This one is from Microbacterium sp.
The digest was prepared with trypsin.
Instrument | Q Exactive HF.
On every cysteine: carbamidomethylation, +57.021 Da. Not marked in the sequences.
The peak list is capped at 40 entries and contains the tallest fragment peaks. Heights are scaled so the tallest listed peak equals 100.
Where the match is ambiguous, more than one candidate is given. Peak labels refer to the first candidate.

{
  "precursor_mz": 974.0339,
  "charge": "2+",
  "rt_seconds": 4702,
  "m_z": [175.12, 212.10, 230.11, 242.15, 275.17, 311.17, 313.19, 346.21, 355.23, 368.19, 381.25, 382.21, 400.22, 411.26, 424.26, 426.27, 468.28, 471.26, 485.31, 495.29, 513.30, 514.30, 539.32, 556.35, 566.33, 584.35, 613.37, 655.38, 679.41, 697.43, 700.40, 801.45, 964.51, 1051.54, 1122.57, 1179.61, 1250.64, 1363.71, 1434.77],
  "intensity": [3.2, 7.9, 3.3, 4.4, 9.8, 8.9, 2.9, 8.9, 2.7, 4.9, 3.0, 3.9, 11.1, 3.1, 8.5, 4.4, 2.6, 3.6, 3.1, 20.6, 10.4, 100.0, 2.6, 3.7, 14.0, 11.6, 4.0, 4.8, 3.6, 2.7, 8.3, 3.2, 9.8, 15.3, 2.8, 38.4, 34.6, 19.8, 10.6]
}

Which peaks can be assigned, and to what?
275.17 → y3+
346.21 → y4+
514.30 → y6+
613.37 → y7+
700.40 → y8+
801.45 → y9+
964.51 → y10+
1051.54 → y11+
1122.57 → y12+
1179.61 → y13+
1250.64 → y14+
1363.71 → y15+
1434.77 → y16+
230.11 → b3+
400.22 → b5+
513.30 → b6+
584.35 → b7+
697.43 → b8+
212.10 → b3-H2O+
382.21 → b5-H2O+
495.29 → b6-H2O+
566.33 → b7-H2O+
679.41 → b8-H2O+
485.31 → a6+
556.35 → a7+
242.15 → ALG internal
313.19 → ALAG internal
355.23 → ALGL internal
368.19 → PAAGA internal

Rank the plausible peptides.
ASALGLALAGASYTSVPAAGAK (very high)

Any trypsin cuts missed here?
No, none.

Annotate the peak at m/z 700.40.
m/z 700.40 is identified as y8+, representing the last 8 residues (SVPAAGAK), charge 1+.